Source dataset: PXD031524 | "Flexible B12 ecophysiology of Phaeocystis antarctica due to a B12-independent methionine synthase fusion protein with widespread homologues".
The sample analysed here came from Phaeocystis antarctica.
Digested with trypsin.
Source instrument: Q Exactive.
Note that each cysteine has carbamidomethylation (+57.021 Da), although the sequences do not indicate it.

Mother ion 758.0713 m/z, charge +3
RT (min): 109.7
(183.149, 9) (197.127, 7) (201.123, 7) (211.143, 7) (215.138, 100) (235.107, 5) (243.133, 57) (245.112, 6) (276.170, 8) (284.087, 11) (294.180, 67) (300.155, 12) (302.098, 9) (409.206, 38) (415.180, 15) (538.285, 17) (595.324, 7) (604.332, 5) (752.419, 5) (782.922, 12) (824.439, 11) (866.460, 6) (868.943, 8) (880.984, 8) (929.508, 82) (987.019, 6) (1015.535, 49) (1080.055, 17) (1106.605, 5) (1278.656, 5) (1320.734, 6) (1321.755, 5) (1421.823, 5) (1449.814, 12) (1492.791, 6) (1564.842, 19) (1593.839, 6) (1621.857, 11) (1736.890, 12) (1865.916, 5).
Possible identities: {"LEGDPLM(+15.99)IK(+42.05)GFYNTLLDFK": "30%"}
Measured neutral mass: 2271.192 Da
What each peak is: 294.180 [y2], 409.206 [y3], 824.439 [y13 2+], 880.984 [y14 2+], 929.508 [y15 2+], 987.019 [y16 2+], 1015.535 [y17 2+], 1080.055 [y18 2+], 243.133 [b2], 300.155 [b3], 415.180 [b4], 276.170 [y2-H2O], 215.138 [a2], 183.149 [int. PL-CO], 211.143 [int. PL], 284.087 [int. EGD-H2O], 302.098 [int. EGD]